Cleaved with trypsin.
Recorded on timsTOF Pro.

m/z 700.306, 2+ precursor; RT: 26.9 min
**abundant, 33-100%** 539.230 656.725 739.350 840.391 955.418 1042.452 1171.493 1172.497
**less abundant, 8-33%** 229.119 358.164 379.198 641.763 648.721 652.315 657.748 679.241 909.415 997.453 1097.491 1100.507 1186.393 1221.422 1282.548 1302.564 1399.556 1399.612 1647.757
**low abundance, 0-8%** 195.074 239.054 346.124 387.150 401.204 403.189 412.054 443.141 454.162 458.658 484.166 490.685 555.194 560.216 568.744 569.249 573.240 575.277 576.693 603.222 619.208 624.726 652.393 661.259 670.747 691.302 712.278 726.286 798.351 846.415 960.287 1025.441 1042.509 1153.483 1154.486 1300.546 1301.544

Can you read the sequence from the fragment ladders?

Precursor (2+) at m/z 700.306: neutral mass 1398.597 Da.

Beginning at water plus a proton (19.018), read the y ions from the C-terminus:
y? 379.198: +360.180 = residues not identified by this step
y? 539.230: +160.032 = C(+57.02)
y? 652.315: +113.085 = L/I
y? 739.350: +87.035 = S
y? 840.391: +101.041 = T
y? 955.418: +115.027 = D
y? 1042.452: +87.034 = S
y? 1171.493: +129.041 = E
y? 1300.546: +129.053 = E
Difference between MH+ and the last y ion: 99.06 = V

b ions in order from the N-terminus, measured from a proton (1.007):
b2 229.119: +228.112 = a gap consistent with D + L/I, or E + V, or M + P
b3 358.164: +129.045 = E
b5 560.216: +202.052 = a gap consistent with D + S
b6 661.259: +101.043 = T

The steps fix VEESDTSLC(+57.02)[360.180], where a mass stands for residues that they leave open. I and L are not distinguished.

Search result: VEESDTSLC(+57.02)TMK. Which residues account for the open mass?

Gap 360.180 -> TMK (360.183)
The whole peptide comes to 1398.601 Da, against 1398.597 measured.

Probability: 99%
Labelled peaks: y3 (379.198), y4 (539.230), y5 (652.315), y6 (739.350), y7 (840.391), y8 (955.418), y9 (1042.452), y10 (1171.493), y11 (1300.546), b2 (229.119), b3 (358.164), b5 (560.216), b6 (661.259), y9-NH3 (1025.441), y10-H2O (1153.483), y10-NH3 (1154.486), y11-H2O (1282.548), y11-H2O++ (641.763), prec-H2O++ (691.302), prec (1399.612), internal EES (346.124), y11 13C (1301.544)